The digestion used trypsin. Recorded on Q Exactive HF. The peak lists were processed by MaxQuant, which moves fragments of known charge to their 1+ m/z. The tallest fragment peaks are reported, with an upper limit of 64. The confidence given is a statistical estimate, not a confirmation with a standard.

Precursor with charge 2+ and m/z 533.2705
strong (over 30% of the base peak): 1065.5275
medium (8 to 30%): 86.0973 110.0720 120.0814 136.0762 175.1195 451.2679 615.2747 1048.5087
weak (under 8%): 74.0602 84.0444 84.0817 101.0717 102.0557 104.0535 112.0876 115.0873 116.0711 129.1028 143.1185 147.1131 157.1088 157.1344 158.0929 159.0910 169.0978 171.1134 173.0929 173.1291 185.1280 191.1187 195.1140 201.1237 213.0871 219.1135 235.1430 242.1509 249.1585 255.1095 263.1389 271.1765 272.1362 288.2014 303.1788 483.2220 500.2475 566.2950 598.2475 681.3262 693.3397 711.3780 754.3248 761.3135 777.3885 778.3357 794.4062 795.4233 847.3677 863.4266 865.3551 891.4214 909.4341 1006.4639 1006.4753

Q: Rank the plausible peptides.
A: RDIDDYLR
Probability correct: 99%

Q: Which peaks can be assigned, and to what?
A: 86.0973 (imm. L/I) | 112.0876 (imm. R-NH3) | 136.0762 (imm. Y) | 157.1088 (y1-H2O+) | 158.0929 (y1-NH3+) | 175.1195 (y1+) | 255.1095 (b2-NH3+) | 271.1765 (y2-NH3+) | 272.1362 (b2+) | 288.2014 (y2+) | 451.2679 (y3+) | 483.2220 (b4-NH3+) | 500.2475 (b4+) | 566.2950 (y4+) | 598.2475 (b5-NH3+) | 615.2747 (b5+) | 681.3262 (y5+) | 761.3135 (b6-NH3+) | 778.3357 (b6+) | 794.4062 (y6+) | 863.4266 (a7+) | 891.4214 (b7+) | 909.4341 (y7+)